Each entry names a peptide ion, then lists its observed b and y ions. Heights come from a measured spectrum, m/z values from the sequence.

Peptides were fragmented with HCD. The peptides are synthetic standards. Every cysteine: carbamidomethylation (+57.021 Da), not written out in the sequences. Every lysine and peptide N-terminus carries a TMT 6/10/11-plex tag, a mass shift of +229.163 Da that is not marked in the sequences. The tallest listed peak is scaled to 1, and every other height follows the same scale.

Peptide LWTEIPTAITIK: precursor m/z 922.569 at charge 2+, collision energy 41
343.254,0.64 <b1>
376.276,0.46 <y1>
489.360,0.21 <y2>
529.334,0.31 <b2>
590.407,0.34 <y3>
630.381,0.32 <b3>
703.492,0.10 <y4>
759.424,1.00 <b4>
774.529,0.07 <y5>
872.508,0.33 <b5>
875.576,0.04 <y6>
969.561,0.01 <b6>
972.629,0.33 <y7>
1070.608,0.03 <b7>
1085.713,0.03 <y8>
1141.646,0.03 <b8>
1214.756,0.01 <y9>
1254.729,0.01 <b9>
1315.803,0.02 <y10>
1501.883,0.01 <y11>

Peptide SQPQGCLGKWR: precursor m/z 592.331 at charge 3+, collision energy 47
175.119,0.39 <y1>
317.202,0.56 <b1>
361.198,0.09 <y2>
388.242,0.03 <y4^2>
444.784,0.03 <y5^2>
445.261,1.00 <b2>
542.314,0.04 <b3>
553.311,0.04 <y7^2>
617.340,0.04 <y8^2>
665.866,0.19 <y9^2>
670.372,0.13 <b4>
727.394,0.09 <b5>
775.478,0.06 <y4>
887.424,0.08 <b6>
888.562,0.04 <y5>
1000.508,0.03 <b7>
1057.530,0.03 <b8>
1105.614,0.10 <y7>
1330.725,0.10 <y9>

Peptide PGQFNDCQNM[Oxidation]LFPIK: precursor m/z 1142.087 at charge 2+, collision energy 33
376.276,0.49 <y1>
384.244,0.03 <b2>
489.360,0.02 <y2>
512.303,0.13 <b3>
586.413,1.00 <y3>
659.371,0.05 <b4>
733.481,0.20 <y4>
773.414,0.07 <b5>
846.565,0.05 <y5>
888.441,0.24 <b6>
1048.472,0.04 <b7>
1107.643,0.01 <y7>
1176.531,0.04 <b8>
1290.573,0.06 <b9>
1395.733,0.01 <y9>
1550.693,0.03 <b11>
1697.761,0.04 <b12>

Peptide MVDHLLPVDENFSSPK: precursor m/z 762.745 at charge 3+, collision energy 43
237.168,0.02 <y2^2>
356.686,0.66 <b4^2>
361.211,0.12 <b1>
376.276,0.18 <y1>
413.228,0.13 <b5^2>
460.279,0.10 <b2>
469.770,0.04 <b6^2>
473.328,0.63 <y2>
560.361,0.14 <y3>
575.306,1.00 <b3>
647.393,0.19 <y4>
712.365,0.52 <b4>
794.461,0.06 <y5>
825.449,0.18 <b5>
908.504,0.02 <y6>
938.533,0.08 <b6>
1037.547,0.01 <y7>
1152.573,0.02 <y8>
1348.695,0.01 <y10>